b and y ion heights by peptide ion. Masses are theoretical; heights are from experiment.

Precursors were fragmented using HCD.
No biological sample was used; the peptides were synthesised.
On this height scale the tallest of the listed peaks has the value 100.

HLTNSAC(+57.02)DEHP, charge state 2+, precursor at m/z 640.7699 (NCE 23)
116.071   3.8 (y1)
251.150   49.3 (b2)
253.130   5.2 (y2)
352.198   5.1 (b3)
382.172   10.9 (y3)
466.241   2.6 (b4)
553.273   1.9 (b5)
572.240   3.6 (y10^2)
583.238   100.0 (b10^2)
624.310   1.6 (b6)
657.230   2.4 (y5)
728.267   1.3 (y6)
784.341   1.4 (b7)
815.299   4.2 (y7)
899.368   15.4 (b8)
929.342   6.5 (y8)
1028.410   14.4 (b9)
1030.389   56.7 (y9)
1143.474   10.7 (y10)
1165.469   5.9 (b10)

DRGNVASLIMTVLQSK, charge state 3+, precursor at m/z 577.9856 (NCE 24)
147.113   2.1 (y1)
234.145   8.8 (y2)
271.638   0.7 (b5^2)
307.156   4.0 (b6^2)
338.205   2.3 (y6^2)
350.672   7.1 (b7^2)
362.203   11.0 (y3)
403.726   15.5 (y7^2)
407.214   20.0 (b8^2)
443.200   0.8 (b4)
460.268   6.6 (y8^2)
463.756   32.3 (b9^2)
475.287   30.6 (y4)
529.277   5.6 (b10^2)
542.268   11.6 (b5)
574.356   22.4 (y5)
579.800   7.7 (b11^2)
613.305   10.7 (b6)
629.335   1.1 (b12^2)
675.404   66.0 (y6)
700.337   29.6 (b7)
806.444   100.0 (y7)
813.421   84.8 (b8)
919.528   27.0 (y8)
926.505   31.9 (b9)
1032.612   1.9 (y9)
1057.546   3.7 (b10)
1119.644   6.1 (y10)

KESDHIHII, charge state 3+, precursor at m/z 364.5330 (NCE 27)
132.102   73.2 (y1)
245.186   23.3 (y2)
299.135   5.4 (b5^2)
382.245   13.6 (y3)
424.206   100.0 (b7^2)
460.204   10.2 (b4)
480.749   9.7 (b8^2)
482.248   16.2 (y8^2)
495.329   6.5 (y4)
597.263   21.7 (b5)
710.347   77.4 (b6)
847.406   11.4 (b7)